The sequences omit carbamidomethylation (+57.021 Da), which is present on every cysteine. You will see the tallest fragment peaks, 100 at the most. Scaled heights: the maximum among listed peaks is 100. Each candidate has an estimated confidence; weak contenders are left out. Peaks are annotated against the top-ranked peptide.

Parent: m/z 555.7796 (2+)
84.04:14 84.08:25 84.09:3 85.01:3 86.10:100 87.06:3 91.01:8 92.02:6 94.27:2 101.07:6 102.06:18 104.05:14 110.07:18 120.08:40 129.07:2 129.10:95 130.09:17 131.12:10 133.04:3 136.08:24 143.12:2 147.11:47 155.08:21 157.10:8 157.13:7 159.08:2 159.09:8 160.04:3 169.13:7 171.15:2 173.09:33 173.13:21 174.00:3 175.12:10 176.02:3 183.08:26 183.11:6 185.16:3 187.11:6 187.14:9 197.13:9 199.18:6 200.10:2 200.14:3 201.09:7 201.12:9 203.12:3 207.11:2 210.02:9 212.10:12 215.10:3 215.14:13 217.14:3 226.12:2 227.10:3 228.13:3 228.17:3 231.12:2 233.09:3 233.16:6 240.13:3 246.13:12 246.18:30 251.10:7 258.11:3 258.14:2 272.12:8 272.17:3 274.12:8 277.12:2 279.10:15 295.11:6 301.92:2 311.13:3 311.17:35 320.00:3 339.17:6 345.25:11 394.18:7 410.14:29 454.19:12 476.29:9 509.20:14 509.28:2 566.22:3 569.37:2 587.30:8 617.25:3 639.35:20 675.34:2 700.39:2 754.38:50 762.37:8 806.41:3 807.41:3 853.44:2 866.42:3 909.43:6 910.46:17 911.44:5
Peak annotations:
y1 147.11
y2 246.18
y3 345.25
y4 476.29
y5 639.35
y6 754.38
y7 853.44
y8 910.46
b2 201.09
b3 258.11
y1-H2O 129.10
y1-NH3 130.09
y2-H2O 228.17
b2-H2O 183.08
b4-H2O 339.17
b5-H2O 454.19
b6-H2O 617.25
a1 102.06
a2 173.09
internal-AGV 228.13
internal-GVD 272.12
internal-YMV 394.18
internal-DYM 410.14
internal-VDYM 509.20
E-H2O immonium 84.04
K-NH3 immonium 84.08
M immonium 104.05
Y immonium 136.08
Matches: {"EAGVDYMVVK": "99%"}
Mods: none
Formula: C49H79N11O16S
Calculated monoisotopic mass: 1109.5427 Da
Intensity explained: 49%
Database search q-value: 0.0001
Observed mass: 1109.545 Da

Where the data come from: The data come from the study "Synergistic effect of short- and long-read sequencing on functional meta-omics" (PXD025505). The study compares short-read, long-read and hybrid metagenomic assemblies for gene and protein prediction. For one human fecal sample from a healthy volunteer, metatranscriptomic and metaproteomic data were used to check the metagenome-based protein predictions. The single metaproteomic run is searched against the predicted protein databases. Recorded for this sample: organism: human gut metagenome; material: feces; clinical group: healthy; extract: protein fraction from sequential DNA/RNA/protein extraction, in-gel tryptic digest. The digestion used trypsin. Data acquired on Q Exactive HF.